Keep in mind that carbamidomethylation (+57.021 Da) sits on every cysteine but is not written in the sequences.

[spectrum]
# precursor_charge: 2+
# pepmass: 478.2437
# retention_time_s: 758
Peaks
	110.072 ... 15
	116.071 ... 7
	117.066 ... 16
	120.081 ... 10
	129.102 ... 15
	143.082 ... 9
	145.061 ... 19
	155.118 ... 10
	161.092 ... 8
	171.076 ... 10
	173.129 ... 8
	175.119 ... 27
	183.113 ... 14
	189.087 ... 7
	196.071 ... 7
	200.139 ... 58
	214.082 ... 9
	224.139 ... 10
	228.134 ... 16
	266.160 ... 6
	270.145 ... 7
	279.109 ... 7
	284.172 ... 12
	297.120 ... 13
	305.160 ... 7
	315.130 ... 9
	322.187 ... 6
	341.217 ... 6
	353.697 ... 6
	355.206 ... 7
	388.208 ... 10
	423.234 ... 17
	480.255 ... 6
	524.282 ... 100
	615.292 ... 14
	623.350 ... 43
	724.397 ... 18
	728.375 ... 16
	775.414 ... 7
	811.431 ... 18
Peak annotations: [(117.066, "a_2"), (120.081, "imm F"), (145.061, "b_2"), (161.092, "internal-ST-CO"), (171.076, "internal-ST-H2O"), (175.119, "y_1"), (189.087, "internal-ST"), (214.082, "b_3-H2O"), (305.160, "y_2-NH3"), (315.130, "b_4-H2O"), (322.187, "y_2"), (353.697, "y_6-H2O++"), (423.234, "y_3"), (524.282, "y_4"), (623.350, "y_5"), (724.397, "y_6"), (811.431, "y_7")]
Top hit: GSSTVTTFR
Confidence: 90%
Formula: C40H66N12O15; Calculated monoisotopic mass: 954.4771 Da; Precursor error: -4.4 ppm; Order not fixed by the main ion series: G1-S2

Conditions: Species of origin: Chlamydomonas reinhardtii. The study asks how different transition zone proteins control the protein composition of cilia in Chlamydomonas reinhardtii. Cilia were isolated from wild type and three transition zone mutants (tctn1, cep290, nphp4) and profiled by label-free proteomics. The digestion used trypsin. MS/MS on Q Exactive HF, fragmentation by HCD.